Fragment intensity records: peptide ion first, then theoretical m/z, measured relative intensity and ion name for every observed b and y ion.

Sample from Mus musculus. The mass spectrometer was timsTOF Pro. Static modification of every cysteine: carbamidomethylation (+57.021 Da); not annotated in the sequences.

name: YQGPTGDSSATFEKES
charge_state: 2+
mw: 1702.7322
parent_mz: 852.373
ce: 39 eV
mz_array: [349.151, 363.187, 492.230, 547.251, 604.273, 639.298, 719.299, 740.346, 985.447]
intensity_array: [1000, 416, 857, 273, 416, 662, 584, 571, 701]
assignment: ["b(3)", "y(3)", "y(4)", "b(5)", "b(6)", "y(5)", "b(7)", "y(6)", "y(9)"]

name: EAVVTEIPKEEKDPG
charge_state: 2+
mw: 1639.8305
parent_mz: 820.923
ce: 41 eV
mz_array: [300.155, 399.224, 416.214, 500.271, 545.257, 629.314, 674.299, 742.398, 802.394, 899.447, 1012.531, 1096.589]
intensity_array: [789, 489, 478, 689, 867, 578, 422, 1000, 633, 867, 622, 678]
assignment: ["b(3)", "b(4)", "y(4)", "b(5)", "y(5)", "b(6)", "y(6)", "b(7)", "y(7)", "y(8)", "y(9)", "b(10)"]

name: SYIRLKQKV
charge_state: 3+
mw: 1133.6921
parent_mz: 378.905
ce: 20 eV
mz_array: [374.240, 381.237, 386.264, 442.806, 445.266, 502.335, 509.314, 520.288, 524.337, 615.419, 633.372, 761.467, 771.520, 889.525]
intensity_array: [112, 106, 177, 1000, 200, 114, 159, 127, 517, 138, 188, 123, 112, 52]
assignment: ["y(3)", "b(6)++", "y(6)++", "y(7)++", "b(7)++", "y(4)", "b(8)++", "b(4)", "y(8)++", "y(5)", "b(5)", "b(6)", "y(6)", "b(7)"]

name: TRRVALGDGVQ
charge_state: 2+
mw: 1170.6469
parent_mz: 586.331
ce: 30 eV
mz_array: [303.166, 414.257, 418.193, 475.215, 513.326, 584.363, 588.299, 659.336, 697.447, 754.468, 758.404, 869.495, 914.505, 926.517, 1025.585]
intensity_array: [699, 511, 436, 384, 361, 474, 1000, 451, 609, 158, 436, 308, 571, 241, 256]
assignment: ["y(3)", "b(3)", "y(4)", "y(5)", "b(4)", "b(5)", "y(6)", "y(7)", "b(6)", "b(7)", "y(8)", "b(8)", "y(9)", "b(9)", "b(10)"]

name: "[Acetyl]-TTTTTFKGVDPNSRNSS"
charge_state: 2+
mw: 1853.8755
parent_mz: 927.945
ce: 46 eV
mz_array: [548.256, 550.258, 664.301, 761.354, 876.381, 880.441, 975.449, 979.510, 1032.470, 1094.536]
intensity_array: [495, 523, 587, 1000, 156, 321, 293, 193, 312, 193]
assignment: ["b(5)", "y(5)", "y(6)", "y(7)", "y(8)", "b(8)", "y(9)", "b(9)", "y(10)", "b(10)"]

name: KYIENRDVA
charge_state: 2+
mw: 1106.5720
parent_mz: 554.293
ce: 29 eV
mz_array: [304.150, 405.250, 460.251, 534.292, 574.294, 648.335, 703.337, 804.436, 816.421, 919.463, 979.484, 1018.532]
intensity_array: [151, 267, 148, 393, 396, 124, 442, 137, 1000, 104, 860, 104]
assignment: ["y(3)", "b(3)", "y(4)", "b(4)", "y(5)", "b(5)", "y(6)", "b(6)", "y(7)", "b(7)", "y(8)", "b(8)"]

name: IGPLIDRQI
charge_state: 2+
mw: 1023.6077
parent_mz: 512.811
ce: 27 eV
mz_array: [494.334, 531.289, 644.373, 757.457, 854.509, 893.520, 911.531]
intensity_array: [440, 710, 1000, 400, 430, 560, 90]
assignment: ["b(5)", "y(4)", "y(5)", "y(6)", "y(7)", "b(8)", "y(8)"]

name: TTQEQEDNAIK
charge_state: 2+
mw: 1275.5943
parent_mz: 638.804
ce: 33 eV
mz_array: [331.161, 331.234, 445.277, 460.204, 560.304, 588.262, 689.346, 717.305, 817.405, 832.332, 946.375, 946.448, 1017.412, 1074.506]
intensity_array: [421, 785, 347, 504, 604, 570, 694, 190, 769, 446, 471, 1000, 554, 488]
assignment: ["b(3)", "y(3)", "y(4)", "b(4)", "y(5)", "b(5)", "y(6)", "b(6)", "y(7)", "b(7)", "b(8)", "y(8)", "b(9)", "y(9)"]

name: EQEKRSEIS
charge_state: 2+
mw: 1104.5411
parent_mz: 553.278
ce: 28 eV
mz_array: [387.151, 435.209, 591.310, 671.347, 719.405, 758.379, 848.447, 887.422, 976.506, 1000.506]
intensity_array: [860, 1000, 738, 477, 776, 308, 486, 393, 355, 355]
assignment: ["b(3)", "y(4)", "y(5)", "b(5)", "y(6)", "b(6)", "y(7)", "b(7)", "y(8)", "b(8)"]

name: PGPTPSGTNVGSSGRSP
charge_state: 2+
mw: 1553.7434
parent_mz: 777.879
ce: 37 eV
mz_array: [353.182, 537.267, 590.289, 647.311, 809.379, 860.422, 908.447, 961.470]
intensity_array: [469, 605, 679, 1000, 605, 556, 815, 519]
assignment: ["b(4)", "b(6)", "y(6)", "y(7)", "b(9)", "y(9)", "b(10)", "y(10)"]

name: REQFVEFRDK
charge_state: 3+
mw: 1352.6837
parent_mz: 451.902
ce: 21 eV
mz_array: [347.680, 397.214, 414.210, 418.241, 470.748, 546.783, 561.278, 565.309, 604.296, 660.346, 694.352, 789.389, 793.420]
intensity_array: [526, 43, 502, 251, 449, 488, 1000, 319, 362, 300, 739, 396, 406]
assignment: ["y(5)++", "y(6)++", "b(3)", "y(3)", "y(7)++", "b(8)++", "b(4)", "y(4)", "b(9)++", "b(5)", "y(5)", "b(6)", "y(6)"]

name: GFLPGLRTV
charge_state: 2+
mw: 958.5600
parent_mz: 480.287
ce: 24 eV
mz_array: [318.181, 375.235, 488.319, 545.341, 642.393, 741.441, 755.477]
intensity_array: [128, 89, 115, 173, 1000, 100, 87]
assignment: ["b(3)", "y(3)", "y(4)", "y(5)", "y(6)", "b(7)", "y(7)"]

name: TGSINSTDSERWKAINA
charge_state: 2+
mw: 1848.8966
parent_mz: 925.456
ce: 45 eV
mz_array: [317.182, 359.193, 388.219, 473.235, 560.267, 702.393, 776.342, 987.537, 992.417, 1074.569]
intensity_array: [739, 341, 602, 602, 636, 227, 1000, 409, 409, 295]
assignment: ["y(3)", "b(4)", "y(4)", "b(5)", "b(6)", "y(6)", "b(8)", "y(8)", "b(10)", "y(9)"]

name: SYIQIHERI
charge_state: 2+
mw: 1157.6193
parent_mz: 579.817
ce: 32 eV
mz_array: [364.187, 417.246, 492.245, 554.305, 605.329, 667.389, 742.388, 795.447, 871.431, 908.531]
intensity_array: [313, 345, 355, 1000, 135, 746, 128, 973, 59, 507]
assignment: ["b(3)", "y(3)", "b(4)", "y(4)", "b(5)", "y(5)", "b(6)", "y(6)", "b(7)", "y(7)"]